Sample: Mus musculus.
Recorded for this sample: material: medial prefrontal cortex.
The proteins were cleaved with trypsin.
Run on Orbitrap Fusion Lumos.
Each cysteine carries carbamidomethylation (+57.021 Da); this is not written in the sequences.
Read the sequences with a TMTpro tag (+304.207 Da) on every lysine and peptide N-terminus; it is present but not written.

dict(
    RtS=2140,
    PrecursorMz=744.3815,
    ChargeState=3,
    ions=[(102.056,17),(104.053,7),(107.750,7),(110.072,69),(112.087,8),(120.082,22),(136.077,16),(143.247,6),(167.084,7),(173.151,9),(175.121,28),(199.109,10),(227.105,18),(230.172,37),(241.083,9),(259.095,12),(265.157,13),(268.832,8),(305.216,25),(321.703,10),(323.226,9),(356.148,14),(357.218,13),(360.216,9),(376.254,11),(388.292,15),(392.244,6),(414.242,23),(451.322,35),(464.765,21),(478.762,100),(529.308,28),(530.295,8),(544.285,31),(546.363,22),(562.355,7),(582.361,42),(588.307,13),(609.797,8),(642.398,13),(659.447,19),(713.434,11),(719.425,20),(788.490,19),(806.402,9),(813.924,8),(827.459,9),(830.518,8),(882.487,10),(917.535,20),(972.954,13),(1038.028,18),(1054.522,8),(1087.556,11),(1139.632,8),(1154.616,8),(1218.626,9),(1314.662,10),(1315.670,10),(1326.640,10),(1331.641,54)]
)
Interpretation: SHLANEMMMYHMK
Estimated probability: 99%
PTMs: only the fixed ones
Mass error: +9.4 ppm
Matched intensity: 55%
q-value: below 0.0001
Measured neutral mass: 2230.123 Da
Explained peaks:
m/z 451.322: y1 +K
m/z 582.361: y2 +M
m/z 719.425: y3 +H
m/z 360.216: y3++
m/z 882.487: y4 +Y
m/z 392.244: b1 +S
m/z 529.308: b2 +H
m/z 265.157: b2++
m/z 642.398: b3 +L
m/z 321.703: b3++
m/z 713.434: b4 +A
m/z 357.218: b4++
m/z 827.459: b5 +N
m/z 414.242: b5++
m/z 478.762: b6++ +E
m/z 1087.556: b7 +M
m/z 544.285: b7++
m/z 609.797: b8++ +M
m/z 1331.641: b9-H2O
m/z 102.056: imm(E)
m/z 104.053: imm(M)
m/z 110.072: imm(H)
m/z 136.077: imm(Y)
m/z 305.216: whole tag